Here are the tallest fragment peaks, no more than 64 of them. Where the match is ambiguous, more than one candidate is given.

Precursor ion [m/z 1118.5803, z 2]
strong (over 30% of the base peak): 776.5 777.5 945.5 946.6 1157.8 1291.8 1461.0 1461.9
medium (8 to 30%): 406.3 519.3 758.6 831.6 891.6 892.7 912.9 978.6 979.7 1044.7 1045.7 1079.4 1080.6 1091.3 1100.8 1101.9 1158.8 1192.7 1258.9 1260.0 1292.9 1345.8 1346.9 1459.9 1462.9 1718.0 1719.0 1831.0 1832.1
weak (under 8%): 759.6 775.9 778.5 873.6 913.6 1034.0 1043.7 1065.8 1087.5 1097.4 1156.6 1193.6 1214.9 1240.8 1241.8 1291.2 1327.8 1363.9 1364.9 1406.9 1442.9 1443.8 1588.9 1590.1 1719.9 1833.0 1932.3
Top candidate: AVIERFNN(deam)VLTSN(deam)GAEITGTK, 80%; alternatively AVIERFN(deam)NVLTSN(deam)GAEITGTK, 15%
Positional isomers that this scan does not fully resolve.
Measured neutral mass: 2235.146 Da
Assigned peaks under the best match: 1461.0 (b13); 776.5 (y8); 1461.9 (b13 iso1); 945.5 (b8); 1291.8 (y13); 777.5 (y8 iso1); 1157.8 (b10); 946.6 (b8 iso1); 1044.7 (b9); 1079.4 (y11); 1292.9 (y13 iso1); 891.6 (y9); 978.6 (y10); 1345.8 (b12); 1158.8 (b10 iso1); 1192.7 (y12); 1045.7 (b9 iso1); 406.3 (y4); 1718.0 (b16); 1719.0 (b16 iso1); 1258.9 (b11); 1832.1 (b17 iso1); 758.6 (y8-18); 1831.0 (b17); 1346.9 (b12 iso1); 1260.0 (b11 iso1); 979.7 (y10 iso1); 519.3 (y5); 912.9 (y17^2+); 892.7 (y9 iso1); 1080.6 (y11 iso1); 1193.6 (y12 iso1); 1240.8 (b11-18); 1443.8 (b13-17); 1327.8 (b12-18); 1588.9 (b15); 1406.9 (y14); 873.6 (y9-18); 1932.3 (b18); 1442.9 (b13-18)

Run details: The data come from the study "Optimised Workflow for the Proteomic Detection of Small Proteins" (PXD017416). Source species: Bacillus subtilis subsp. subtilis str. 168. The sample: strain: 168 trp+; material: cells (intracellular proteins); extract: Lys-C digest; method: LTQ Orbitrap Elite, CID. Fragmented by CID. Fragment tolerance: 0.5 m/z.